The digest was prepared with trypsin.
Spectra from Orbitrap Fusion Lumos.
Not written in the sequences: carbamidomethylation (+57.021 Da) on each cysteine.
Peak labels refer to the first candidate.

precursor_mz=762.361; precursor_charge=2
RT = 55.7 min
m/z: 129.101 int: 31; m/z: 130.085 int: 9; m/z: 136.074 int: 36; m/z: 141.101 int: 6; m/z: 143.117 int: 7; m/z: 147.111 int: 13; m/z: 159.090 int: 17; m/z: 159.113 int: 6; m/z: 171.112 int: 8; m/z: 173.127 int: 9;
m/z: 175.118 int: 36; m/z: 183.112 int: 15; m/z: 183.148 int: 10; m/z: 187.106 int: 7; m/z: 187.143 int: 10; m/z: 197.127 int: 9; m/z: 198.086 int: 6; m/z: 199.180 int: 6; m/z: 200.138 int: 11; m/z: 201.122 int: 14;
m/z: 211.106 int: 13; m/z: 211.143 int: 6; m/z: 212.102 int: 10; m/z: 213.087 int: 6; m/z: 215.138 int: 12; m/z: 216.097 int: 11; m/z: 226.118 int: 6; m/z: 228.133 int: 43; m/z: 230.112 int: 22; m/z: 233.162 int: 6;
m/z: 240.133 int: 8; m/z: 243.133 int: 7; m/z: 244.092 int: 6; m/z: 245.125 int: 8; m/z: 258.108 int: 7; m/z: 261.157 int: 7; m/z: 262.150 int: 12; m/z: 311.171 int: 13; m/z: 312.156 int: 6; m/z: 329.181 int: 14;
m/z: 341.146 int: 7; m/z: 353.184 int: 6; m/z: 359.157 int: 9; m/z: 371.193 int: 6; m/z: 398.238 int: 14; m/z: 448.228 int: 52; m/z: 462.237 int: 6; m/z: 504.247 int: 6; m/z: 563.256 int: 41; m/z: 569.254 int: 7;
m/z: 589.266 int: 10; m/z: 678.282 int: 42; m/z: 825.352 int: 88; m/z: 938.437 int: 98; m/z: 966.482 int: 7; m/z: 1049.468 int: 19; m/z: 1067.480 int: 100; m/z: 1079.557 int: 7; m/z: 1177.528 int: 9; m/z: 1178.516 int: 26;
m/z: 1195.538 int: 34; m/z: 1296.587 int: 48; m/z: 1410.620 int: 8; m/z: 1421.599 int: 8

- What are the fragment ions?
  175.12 -> y1; 262.15 -> y2; 448.23 -> y3; 563.26 -> y4; 678.28 -> y5; 825.35 -> y6; 938.44 -> y7; 1067.48 -> y8; 1195.54 -> y9; 1296.59 -> y10; 1410.62 -> y11; 228.13 -> b2; 329.18 -> b3; 245.13 -> y2-NH3; 1049.47 -> y8-H2O; 1177.53 -> y9-H2O; 1178.52 -> y9-NH3; 589.27 -> y9-H2O++; 211.11 -> b2-NH3; 311.17 -> b3-H2O; 312.16 -> b3-NH3; 569.25 -> b5-NH3; 200.14 -> a2; 198.09 -> int NT-H2O; 212.10 -> int TQ-H2O; 215.14 -> int EL-CO; 216.10 -> int NT; 230.11 -> int TQ; 233.16 -> int LF-CO; 243.13 -> int EL; 258.11 -> int QE; 261.16 -> int LF; 341.15 -> int TQE-H2O; 353.18 -> int QEL-H2O; 359.16 -> int TQE; 371.19 -> int QEL; 159.09 -> imm W

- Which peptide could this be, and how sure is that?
  LNTQELFDDWSR
Assignment confidence: confident